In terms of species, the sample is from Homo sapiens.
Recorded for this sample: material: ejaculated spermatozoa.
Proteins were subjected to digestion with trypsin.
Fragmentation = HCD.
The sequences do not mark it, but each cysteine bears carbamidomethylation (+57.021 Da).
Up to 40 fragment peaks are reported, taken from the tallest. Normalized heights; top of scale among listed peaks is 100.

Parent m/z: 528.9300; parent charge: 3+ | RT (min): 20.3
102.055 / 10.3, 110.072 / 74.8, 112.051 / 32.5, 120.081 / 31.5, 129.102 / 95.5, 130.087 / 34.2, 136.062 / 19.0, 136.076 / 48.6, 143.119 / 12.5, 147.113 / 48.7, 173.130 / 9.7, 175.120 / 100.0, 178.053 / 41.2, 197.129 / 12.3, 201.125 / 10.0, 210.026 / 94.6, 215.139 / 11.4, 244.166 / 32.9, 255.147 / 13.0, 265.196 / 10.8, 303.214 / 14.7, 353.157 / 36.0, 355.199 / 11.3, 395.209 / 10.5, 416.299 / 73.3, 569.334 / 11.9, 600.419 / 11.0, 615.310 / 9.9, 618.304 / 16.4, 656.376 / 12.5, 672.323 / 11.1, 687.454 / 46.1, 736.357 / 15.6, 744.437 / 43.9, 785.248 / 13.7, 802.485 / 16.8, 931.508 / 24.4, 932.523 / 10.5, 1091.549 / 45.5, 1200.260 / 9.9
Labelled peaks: y1 +R = 175.120, y2 +K = 303.214, y3 +L = 416.299, y4 2+ +I = 265.196, y5 +A = 600.419, y6 +S = 687.454, y7 +D = 802.485, y8 +E = 931.508, y9 +C = 1091.549, y11 2+ +DH = 672.323, y13 2+ +GA = 736.357, a2 = 143.119, E immonium = 102.055, H immonium = 110.072
Rank 1: LGADHCEDSAILKR
Match confidence: high, 99%
Modified residues: only the fixed ones | Chemical formula: C65H109N21O23S | Protein: Nuclear pore membrane glycoprotein 210-like (NUP210L, Q5VU65) | Protein's organism: Homo sapiens | Order not shown by the fragments: G2-A3, D4-H5